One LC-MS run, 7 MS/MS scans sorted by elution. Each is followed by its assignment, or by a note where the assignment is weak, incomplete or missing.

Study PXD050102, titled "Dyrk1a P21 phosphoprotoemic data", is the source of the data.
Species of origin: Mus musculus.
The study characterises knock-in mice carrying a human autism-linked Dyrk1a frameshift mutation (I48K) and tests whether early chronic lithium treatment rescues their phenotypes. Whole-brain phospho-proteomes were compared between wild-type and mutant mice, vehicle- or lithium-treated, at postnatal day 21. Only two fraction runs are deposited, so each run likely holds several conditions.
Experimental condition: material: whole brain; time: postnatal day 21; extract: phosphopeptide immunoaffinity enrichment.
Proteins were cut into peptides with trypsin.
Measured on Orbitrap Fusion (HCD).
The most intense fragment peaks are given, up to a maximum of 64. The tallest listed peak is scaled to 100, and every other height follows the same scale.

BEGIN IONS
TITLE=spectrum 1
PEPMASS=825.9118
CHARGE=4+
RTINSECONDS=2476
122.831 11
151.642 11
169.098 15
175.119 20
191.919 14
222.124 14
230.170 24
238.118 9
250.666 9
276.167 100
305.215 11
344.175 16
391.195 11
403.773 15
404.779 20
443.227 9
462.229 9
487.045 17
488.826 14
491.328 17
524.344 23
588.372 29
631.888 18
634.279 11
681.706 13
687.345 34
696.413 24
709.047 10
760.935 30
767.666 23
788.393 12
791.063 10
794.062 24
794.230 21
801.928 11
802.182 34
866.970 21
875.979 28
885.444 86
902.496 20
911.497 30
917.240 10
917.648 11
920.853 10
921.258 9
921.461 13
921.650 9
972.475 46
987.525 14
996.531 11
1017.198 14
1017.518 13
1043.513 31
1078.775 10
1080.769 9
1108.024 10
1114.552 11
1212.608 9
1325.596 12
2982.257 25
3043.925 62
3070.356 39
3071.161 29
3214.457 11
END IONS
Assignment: (tmtpro)-AK(tmtpro)PAAQSEEETATS(ph)PAASPTPQSAER (80%) / (tmtpro)-AK(tmtpro)PAAQSEEETAT(ph)SPAASPTPQSAER (10%) / (tmtpro)-AK(tmtpro)PAAQSEEET(ph)ATSPAASPTPQSAER (5%)
Positional isomers that this scan does not fully resolve.
Peaks accounted for for the first candidate: y8 885.444; y9 972.475; y6 687.345; y10 1043.513; b12++ 911.497; b9++ 760.935; b6++ 588.372; b11++ 875.979; b8++ 696.413; b5++ 524.344; b11-H2O++ 866.970; b2++ 404.779; y1 175.119; b12-H2O++ 902.496; b7++ 631.888; y6++ 344.175; internal-PA 169.098; b4++ 488.826; y7 788.393; b14-H3PO4++ 996.531; cleaved tag 305.215; y11 1114.552; y4 462.229; y8++ 443.227

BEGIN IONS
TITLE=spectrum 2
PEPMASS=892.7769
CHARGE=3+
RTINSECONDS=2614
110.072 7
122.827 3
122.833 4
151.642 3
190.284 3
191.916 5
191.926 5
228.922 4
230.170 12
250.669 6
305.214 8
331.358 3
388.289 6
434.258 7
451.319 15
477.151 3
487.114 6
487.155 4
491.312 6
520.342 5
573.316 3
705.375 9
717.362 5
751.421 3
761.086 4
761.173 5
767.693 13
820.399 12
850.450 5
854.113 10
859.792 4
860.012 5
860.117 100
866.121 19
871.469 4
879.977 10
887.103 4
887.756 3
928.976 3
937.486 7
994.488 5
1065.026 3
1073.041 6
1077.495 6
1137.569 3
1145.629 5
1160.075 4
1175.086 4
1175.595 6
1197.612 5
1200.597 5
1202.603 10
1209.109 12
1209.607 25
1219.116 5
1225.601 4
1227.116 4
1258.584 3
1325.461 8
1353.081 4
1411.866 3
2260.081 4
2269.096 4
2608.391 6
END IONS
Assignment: (tmtpro)-EGVDDQESLRPSNQQAS(ph)K(tmtpro) (90%)
Calculated mass: 2675.3049 Da
Peaks accounted for: precursor-H3PO4+++ 860.117; y1 451.319; b5 820.399; y13-H3PO4++ 879.977; b4 705.375; cleaved tag 305.214; b1 434.258; y14-H3PO4++ 937.486; y17-H3PO4++ 1073.041; b7 1077.495; y2-H3PO4 520.342; y8-H3PO4 1145.629; b10++ 717.362; b15++ 994.488; precursor-NH3+++ 887.103; y8-H2O 1225.601; y11-H3PO4++ 751.421; y13++ 928.976; y8-H3PO4++ 573.316

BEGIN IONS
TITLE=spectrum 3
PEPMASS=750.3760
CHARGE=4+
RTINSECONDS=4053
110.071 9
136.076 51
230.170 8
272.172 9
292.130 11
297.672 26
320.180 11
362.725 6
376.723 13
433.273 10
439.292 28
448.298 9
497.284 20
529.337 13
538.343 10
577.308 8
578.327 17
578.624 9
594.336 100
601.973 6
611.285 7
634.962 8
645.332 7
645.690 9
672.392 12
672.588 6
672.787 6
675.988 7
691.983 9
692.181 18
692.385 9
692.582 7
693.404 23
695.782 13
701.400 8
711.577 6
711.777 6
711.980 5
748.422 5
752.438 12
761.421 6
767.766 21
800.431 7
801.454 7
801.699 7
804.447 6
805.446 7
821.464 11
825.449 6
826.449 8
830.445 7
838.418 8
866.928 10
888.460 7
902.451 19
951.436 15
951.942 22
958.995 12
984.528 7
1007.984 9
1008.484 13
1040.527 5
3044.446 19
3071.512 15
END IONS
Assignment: (tmtpro)-QHS(ph)LPSSEHLGTDGALYQVPPQPR (99%)
Calculated mass: 2997.4670 Da
Peaks accounted for: y5 594.336; Y immonium 136.076; y5++ 297.672; y6 693.404; b15++ isotope 951.942; y4 497.284; b15-H3PO4++ 902.451; b15++ 951.436; b4-H3PO4++ 376.723; b16++ isotope 1008.484; b16-H3PO4++ 958.995; b4-H3PO4 752.438; internal-YQ 292.130; b3-H3PO4++ 320.180; y7 821.464; b1 433.273; b14-H3PO4++ 866.928; b16++ 1007.984; H immonium 110.071; y2 272.172; y5-NH3 577.308; b13-H3PO4++ 838.418; y8 984.528; b9-H3PO4++ 645.332; b17-H3PO4++ 1040.527

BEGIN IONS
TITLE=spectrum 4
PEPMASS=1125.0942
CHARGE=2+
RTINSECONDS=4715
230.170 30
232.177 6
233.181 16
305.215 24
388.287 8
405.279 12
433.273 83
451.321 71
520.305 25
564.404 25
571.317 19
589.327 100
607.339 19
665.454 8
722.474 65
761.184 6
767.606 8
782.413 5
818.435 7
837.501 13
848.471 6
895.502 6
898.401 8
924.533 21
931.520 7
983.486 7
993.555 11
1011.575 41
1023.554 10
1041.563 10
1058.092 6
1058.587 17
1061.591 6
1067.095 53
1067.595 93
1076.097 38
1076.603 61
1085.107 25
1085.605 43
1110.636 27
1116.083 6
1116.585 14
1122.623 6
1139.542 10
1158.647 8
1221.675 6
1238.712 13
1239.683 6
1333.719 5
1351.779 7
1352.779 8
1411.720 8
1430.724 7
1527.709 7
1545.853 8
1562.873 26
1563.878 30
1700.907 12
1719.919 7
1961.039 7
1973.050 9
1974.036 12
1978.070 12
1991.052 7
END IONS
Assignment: (tmtpro)-QSS(ph)PNLQVSSDGTLK(tmtpro) (99%)
Calculated mass: 2248.1597 Da
Peaks accounted for: b3-H3PO4 589.327; b1 433.273; y1 451.321; y4 722.474; precursor-H3PO4++ isotope 1076.603; precursor-H3PO4++ 1076.097; y12 isotope 1563.878; y8 1110.636; y12 1562.873; b2 520.305; y2 564.404; cleaved tag 305.215; y6 924.533; precursor-NH3++ 1116.585; y5 837.501; a1 405.279; y7-H2O 993.555; b7 1139.542; b7-H3PO4 1041.563; b5 898.401; y10 isotope 1352.779; y3 665.454; y12-NH3 1545.853; y10 1351.779; b11 1527.709; y9-NH3 1221.675; precursor-H2O++ 1116.083

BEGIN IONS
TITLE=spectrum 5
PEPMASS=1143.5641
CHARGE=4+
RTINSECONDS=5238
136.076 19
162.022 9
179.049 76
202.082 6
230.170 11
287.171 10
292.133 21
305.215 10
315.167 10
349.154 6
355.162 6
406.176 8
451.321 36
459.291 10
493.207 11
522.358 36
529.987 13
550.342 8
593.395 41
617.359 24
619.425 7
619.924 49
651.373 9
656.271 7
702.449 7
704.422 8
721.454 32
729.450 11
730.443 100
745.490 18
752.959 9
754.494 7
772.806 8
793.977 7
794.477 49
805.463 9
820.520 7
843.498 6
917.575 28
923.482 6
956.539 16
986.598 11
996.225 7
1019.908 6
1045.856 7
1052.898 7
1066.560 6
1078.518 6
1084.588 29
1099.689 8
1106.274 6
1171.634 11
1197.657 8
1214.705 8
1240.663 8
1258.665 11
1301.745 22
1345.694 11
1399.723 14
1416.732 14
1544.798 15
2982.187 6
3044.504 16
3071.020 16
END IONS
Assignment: (tmtpro)-K(tmtpro)K(tmtpro)S(ph)PAT(ph)PQAK(tmtpro)PDGAAGMAAEEEEDEYSGGLC(cam) (90%)
Calculated mass: 4570.1792 Da
Peaks accounted for: y1 179.049; b6-H3PO4++ 794.477; b3-H3PO4++ 619.924; y2 292.133; Y immonium 136.076; y5 493.207; internal-SGGL 315.167; cleaved tag 305.215; b5++ 752.959; b10+++ 805.463; y4 406.176; y6 656.271; internal-SGG 202.082; y3 349.154

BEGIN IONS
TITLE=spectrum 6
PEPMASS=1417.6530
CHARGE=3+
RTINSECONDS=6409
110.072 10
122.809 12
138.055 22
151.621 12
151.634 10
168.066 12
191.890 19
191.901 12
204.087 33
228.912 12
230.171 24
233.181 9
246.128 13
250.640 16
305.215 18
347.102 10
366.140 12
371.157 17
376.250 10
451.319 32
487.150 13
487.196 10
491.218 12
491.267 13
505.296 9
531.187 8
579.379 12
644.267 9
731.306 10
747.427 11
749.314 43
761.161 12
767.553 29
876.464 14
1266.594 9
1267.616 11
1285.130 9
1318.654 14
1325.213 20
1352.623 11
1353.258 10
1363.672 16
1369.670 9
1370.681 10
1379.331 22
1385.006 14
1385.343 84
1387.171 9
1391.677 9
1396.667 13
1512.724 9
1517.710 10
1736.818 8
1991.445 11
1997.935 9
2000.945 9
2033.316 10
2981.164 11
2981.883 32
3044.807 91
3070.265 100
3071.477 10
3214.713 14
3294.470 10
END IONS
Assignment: (tmtpro)-AELEEM(ox)EEVHPS(ph)DEEEEETK(tmtpro)AESFYQK(tmtpro) (50%) / (tmtpro)-AELEEM(ox)EEVHPSDEEEEETK(tmtpro)AES(ph)FYQK(tmtpro) (20%) / (tmtpro)-AELEEM(ox)EEVHPSDEEEEET(ph)K(tmtpro)AESFYQK(tmtpro) (10%)
Positional isomers that this scan does not fully resolve.
Peaks accounted for for the first candidate: y1 451.319; cleaved tag 305.215; y17-H3PO4++ 1318.654; b5 876.464; precursor-H3PO4+++ 1385.006; y2 579.379; b4 747.427; H immonium 110.072; b1 376.250; b10 1517.710; b2 505.296; y18-H3PO4++ 1387.171

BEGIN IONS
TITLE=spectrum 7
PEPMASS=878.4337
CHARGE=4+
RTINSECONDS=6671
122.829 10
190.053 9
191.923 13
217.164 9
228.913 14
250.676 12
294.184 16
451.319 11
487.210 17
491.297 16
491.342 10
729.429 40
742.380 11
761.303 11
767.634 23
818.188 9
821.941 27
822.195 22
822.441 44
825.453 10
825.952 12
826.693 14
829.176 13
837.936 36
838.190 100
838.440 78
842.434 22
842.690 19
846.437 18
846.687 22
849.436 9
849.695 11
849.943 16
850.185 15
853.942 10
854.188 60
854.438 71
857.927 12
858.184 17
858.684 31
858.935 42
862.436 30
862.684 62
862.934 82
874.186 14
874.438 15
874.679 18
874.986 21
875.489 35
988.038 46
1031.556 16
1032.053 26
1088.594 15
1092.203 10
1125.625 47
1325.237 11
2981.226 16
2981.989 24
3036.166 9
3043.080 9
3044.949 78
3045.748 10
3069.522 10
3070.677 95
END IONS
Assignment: (tmtpro)-RGS(ph)M(ox)NNEM(ox)LSPEVGPVRDPLADGVEVLGR (75%) / (tmtpro)-RGSM(ox)NNEM(ox)LS(ph)PEVGPVRDPLADGVEVLGR (10%)
Positional isomers that this scan does not fully resolve.
Peaks accounted for for the first candidate: precursor-CH4SO++++ 2nd isotope 862.934; precursor-CH4SO++++ isotope 862.684; y11 1125.625; y19++ 988.038; y7 729.429; y17++ isotope 875.489; precursor-CH4SO++++ 862.436; y20++ isotope 1032.053; y17++ 874.986; b3-H3PO4++ 294.184; y20++ 1031.556; precursor-NH3++++ isotope 874.438; precursor-NH3++++ 874.186; y16++ isotope 825.952; precursor-H3PO4++++ 853.942; y16++ 825.453